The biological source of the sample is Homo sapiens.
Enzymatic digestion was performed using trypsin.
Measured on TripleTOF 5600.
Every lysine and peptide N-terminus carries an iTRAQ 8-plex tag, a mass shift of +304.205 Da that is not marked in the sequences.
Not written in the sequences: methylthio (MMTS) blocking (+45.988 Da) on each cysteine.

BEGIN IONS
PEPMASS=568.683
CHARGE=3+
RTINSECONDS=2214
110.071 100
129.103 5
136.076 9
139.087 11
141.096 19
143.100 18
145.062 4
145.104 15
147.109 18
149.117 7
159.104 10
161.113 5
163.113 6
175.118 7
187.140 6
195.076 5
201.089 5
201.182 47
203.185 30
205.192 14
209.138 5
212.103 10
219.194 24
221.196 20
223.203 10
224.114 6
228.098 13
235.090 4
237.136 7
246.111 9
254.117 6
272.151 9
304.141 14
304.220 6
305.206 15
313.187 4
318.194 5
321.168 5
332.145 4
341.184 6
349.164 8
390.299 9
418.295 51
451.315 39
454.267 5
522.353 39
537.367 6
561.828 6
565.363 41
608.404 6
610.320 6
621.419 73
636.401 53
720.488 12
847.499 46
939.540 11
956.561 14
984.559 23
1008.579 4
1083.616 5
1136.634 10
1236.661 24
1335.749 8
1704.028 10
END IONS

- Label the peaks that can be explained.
  451.315 (y1+), 522.353 (y2+), 621.419 (y3+), 720.488 (y4+), 418.295 (b1+), 565.363 (b2+), 636.401 (b3+), 847.499 (b5+), 984.559 (b6+), 1083.616 (b7+), 561.828 (y8-NH3++), 390.299 (a1+), 537.367 (a2+), 608.404 (a3+), 956.561 (a6+), 1704.028 (prec+), 209.138 (int(HV-CO)), 212.103 (int(PN)), 237.136 (int(HV)), 110.071 (immonium H)

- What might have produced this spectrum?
  IFAPNHVVAK
Probability correct: 99%

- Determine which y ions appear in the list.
  y1, y2, y3 and y4.